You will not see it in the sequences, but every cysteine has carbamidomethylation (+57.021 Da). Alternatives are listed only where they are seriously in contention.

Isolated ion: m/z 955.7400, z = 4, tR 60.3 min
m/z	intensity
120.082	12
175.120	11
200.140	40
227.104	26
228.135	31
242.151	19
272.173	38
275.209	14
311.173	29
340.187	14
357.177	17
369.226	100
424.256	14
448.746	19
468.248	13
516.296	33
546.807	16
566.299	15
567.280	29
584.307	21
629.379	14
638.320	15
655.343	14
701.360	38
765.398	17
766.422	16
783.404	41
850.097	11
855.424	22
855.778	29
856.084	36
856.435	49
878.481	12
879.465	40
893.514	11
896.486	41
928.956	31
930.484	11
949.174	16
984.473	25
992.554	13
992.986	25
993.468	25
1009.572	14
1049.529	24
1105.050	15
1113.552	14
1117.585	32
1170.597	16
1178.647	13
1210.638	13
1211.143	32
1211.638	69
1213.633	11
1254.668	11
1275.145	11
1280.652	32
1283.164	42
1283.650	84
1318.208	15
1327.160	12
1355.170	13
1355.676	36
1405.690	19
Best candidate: QVEQVAQLLTGSPELQLQFSNDIYSTYHLFPPR selected as M+1, probability 85%
Theoretical neutral mass: 3817.9315 Da
Intensity explained: 61%
Bonds covered: 21 of 32
From protein: m7GpppX diphosphatase (DCPS, Q96C86)
Location: 90-122
Organism: Homo sapiens
Observed mass: 3818.931 Da (M+1 peak)
Stretches of unproven order: Q1-V2, Q4-V5, G11-S12, P13-L15, S20-I23, S25-H28
Peak annotations: y1 175.120; y2 272.173; y3 369.226; y4 516.296; y5 629.379; y9 1117.585; y10 1280.652; y14 2+ 855.424; y15 2+ 928.956; y16 2+ 992.986; y17 2+ 1049.529; y18 2+ 1113.552; y21 3+ 855.778; y23 2+ 1355.170; y24 2+ 1405.690; b2 228.135; b3 357.177; b5 584.307; b6 655.343; b7 783.404; b8 896.486; b9 1009.572; b12 1254.668; y16-NH3 2+ 984.473; y18-NH3 2+ 1105.050; b5-H2O 566.299; b5-NH3 567.280; b6-NH3 638.320; b7-H2O 765.398; b8-H2O 878.481; b8-NH3 879.465; b9-NH3 992.554; a2 200.140; internal PE 227.104; internal QL 242.151; internal PEL 340.187; internal PELQ 468.248; immonium F 120.082; y23 2+ iso1 1355.676

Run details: Sample: Homo sapiens. The method of fragmentation was HCD.